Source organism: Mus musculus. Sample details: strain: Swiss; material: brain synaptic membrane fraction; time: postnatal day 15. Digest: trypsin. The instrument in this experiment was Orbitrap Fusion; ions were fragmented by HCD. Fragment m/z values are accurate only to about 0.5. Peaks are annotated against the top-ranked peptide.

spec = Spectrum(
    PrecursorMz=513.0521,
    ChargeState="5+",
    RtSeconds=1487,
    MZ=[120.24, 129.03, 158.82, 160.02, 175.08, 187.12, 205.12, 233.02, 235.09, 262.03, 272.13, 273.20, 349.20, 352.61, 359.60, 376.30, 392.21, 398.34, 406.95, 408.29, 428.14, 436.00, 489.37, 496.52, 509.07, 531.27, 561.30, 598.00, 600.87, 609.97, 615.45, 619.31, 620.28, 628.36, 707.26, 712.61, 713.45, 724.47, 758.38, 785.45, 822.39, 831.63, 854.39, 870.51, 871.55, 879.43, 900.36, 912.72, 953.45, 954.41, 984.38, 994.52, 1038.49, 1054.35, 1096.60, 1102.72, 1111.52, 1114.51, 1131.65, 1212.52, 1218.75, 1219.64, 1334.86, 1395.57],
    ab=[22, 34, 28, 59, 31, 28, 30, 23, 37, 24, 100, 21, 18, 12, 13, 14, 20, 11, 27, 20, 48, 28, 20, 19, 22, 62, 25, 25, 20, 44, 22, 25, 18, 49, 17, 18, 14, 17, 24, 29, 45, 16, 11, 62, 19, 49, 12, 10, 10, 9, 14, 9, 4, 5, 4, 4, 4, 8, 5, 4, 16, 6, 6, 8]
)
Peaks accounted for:
175.08: y1 +R
531.27: y5
870.51: y8 +PNK
436.00: y8 2+
984.38: y9 +N
1218.75: y11 +PH
609.97: y11 2+
831.63: y16 2+
724.47: y21 3+
233.02: b2 +MT
900.36: b9
822.39: y16-H2O 2+
272.13: b3-H2O
205.12: a2
262.03: a3
561.30: y10 2+ or b6-H2O
871.55: y8 iso1
1219.64: y11 iso1
Shortlist:
* MTGTGMLAHEGSAVPHNPNKPSATR - probable
Modifications: none; Elemental formula: C106H173N35O35S2; Theoretical neutral mass: 2560.2275 Da; Precursor mass error: -1.3 ppm; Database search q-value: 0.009; Protein: Vacuolar protein sorting 13D (Vps13d, B1ART2); Location: 3651-3675; Protein's organism: Mus musculus; Precursor neutral mass: 2560.224 Da; Order not shown by the fragments: M1-T2, G3-T4, G5-H9, E10-V14, P15-H16, P18-K20, P21-T24